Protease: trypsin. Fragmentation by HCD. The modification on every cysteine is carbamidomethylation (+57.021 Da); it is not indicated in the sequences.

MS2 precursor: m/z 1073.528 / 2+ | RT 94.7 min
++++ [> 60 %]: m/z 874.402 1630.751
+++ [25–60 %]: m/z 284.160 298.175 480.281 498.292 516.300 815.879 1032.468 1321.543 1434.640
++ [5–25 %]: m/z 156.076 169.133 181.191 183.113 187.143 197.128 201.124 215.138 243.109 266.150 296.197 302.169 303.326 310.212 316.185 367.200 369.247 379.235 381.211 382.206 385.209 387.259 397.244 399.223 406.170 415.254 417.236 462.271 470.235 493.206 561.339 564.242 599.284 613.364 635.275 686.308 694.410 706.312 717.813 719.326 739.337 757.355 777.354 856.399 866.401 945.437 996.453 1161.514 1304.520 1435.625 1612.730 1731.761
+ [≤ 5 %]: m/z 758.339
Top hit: VTTLTPVICESAPAAAASYSH
How sure: confident
Mods: only the fixed ones; Formula: C93H148N24O32S; Theoretical neutral mass: 2145.0412 Da; Matched intensity: 79%; Bonds covered: 19 of 20; Peptide ends: one end was not made by the enzyme; Residues the ladder does not order: V1-T2
Ions assigned:
ion	m/z
y1	156.076
internal-PV-28	169.133
b2-18	183.113
internal-TL-28	187.143
internal-PV	197.128
b2	201.124
internal-TL	215.138
y2	243.109
b3-18	284.160
internal-TPV	298.175
b3	302.169
internal-PVI	310.212
internal-TTL	316.185
internal-PAAAA	382.206
a4	387.259
b4-18	397.244
y3	406.170
b4	415.254
internal-TTLT	417.236
y4	493.206
b5-18	498.292
b5	516.300
y5	564.242
internal-PVICE	599.284
b6	613.364
y6	635.275
b7-18	694.410
y7	706.312
y14^2	717.813
y15-18^2	758.339
y8	777.354
y16^2	815.879
y9-18	856.399
y17^2	866.401
y9	874.402
y10	945.437
y11	1032.468
y12	1161.514
y13	1321.543
y14	1434.640
y16-18	1612.730
y16	1630.751